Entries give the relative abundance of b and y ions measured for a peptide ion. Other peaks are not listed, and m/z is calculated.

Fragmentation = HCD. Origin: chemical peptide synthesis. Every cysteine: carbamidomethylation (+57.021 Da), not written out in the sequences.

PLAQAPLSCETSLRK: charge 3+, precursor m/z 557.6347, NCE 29
147.113[60] = y1+; 211.144[390] = b2+; 282.181[180] = b3+; 302.692[50] = y5++;
303.214[20] = y2+; 410.240[110] = b4+; 416.298[30] = y3+; 447.229[100] = y7++;
481.277[490] = b5+; 490.745[140] = y8++; 503.330[140] = y4+; 578.330[80] = b6+;
595.814[780] = y10++; 604.378[340] = y5+; 631.332[510] = y11++; 691.414[110] = b7+;
695.361[150] = y12++; 730.880[1000] = y13++; 733.420[300] = y6+; 778.446[70] = b8+;
787.422[300] = y14++; 893.451[220] = y7+; 980.483[320] = y8+; 1093.567[80] = y9+;
1190.620[310] = y10+; 1261.657[80] = y11+

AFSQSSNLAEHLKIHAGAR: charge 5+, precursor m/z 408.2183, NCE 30
175.119[230] = y1+; 219.113[590] = b2+; 256.140[610] = y5++; 303.178[360] = y3+;
306.145[90] = b3+; 312.682[110] = y6++; 334.870[570] = y9+++; 374.215[1000] = y4+;
376.730[230] = y7++; 377.884[180] = y10+++; 401.563[710] = y11+++; 433.272[290] = y8++;
439.258[470] = y12+++; 477.272[140] = y13+++; 501.801[870] = y9++; 506.283[80] = y14+++;
511.274[920] = y5+; 566.323[390] = y10++; 601.841[910] = y11++; 624.358[660] = y6+;
658.383[180] = y12++; 715.405[90] = y13++; 752.453[640] = y7+; 865.537[440] = y8+

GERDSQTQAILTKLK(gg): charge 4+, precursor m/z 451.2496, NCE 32
187.071[100] = b2+; 261.156[410] = y1+; 273.119[120] = b5++; 337.149[120] = b6++;
343.172[80] = b3+; 374.240[460] = y2+; 387.672[230] = b7++; 451.702[70] = b8++;
458.199[300] = b4+; 487.220[180] = b9++; 502.335[390] = y3+; 545.231[350] = b5+;
603.382[900] = y4+; 673.290[920] = b6+; 716.466[1000] = y5+; 774.338[200] = b7+;
829.551[170] = y6+; 900.588[170] = y7+; 902.396[60] = b8+; 973.433[150] = b9+

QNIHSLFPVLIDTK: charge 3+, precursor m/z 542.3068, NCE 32
147.113[140] = y1+; 243.109[60] = b2+; 248.160[850] = y2+; 290.646[80] = b5++;
347.188[60] = b6++; 356.193[40] = b3+; 363.187[320] = y3+; 393.242[480] = y7++;
420.722[30] = b7++; 466.776[50] = y8++; 469.248[100] = b8++; 476.271[300] = y4+;
493.252[80] = b4+; 518.782[10] = b9++; 580.284[180] = b5+; 589.356[850] = y5+;
635.364[30] = y11++; 688.424[390] = y6+; 693.368[280] = b6+; 785.477[1000] = y7+;
840.436[350] = b7+; 932.545[90] = y8+; 1036.557[20] = b9+; 1132.661[40] = y10+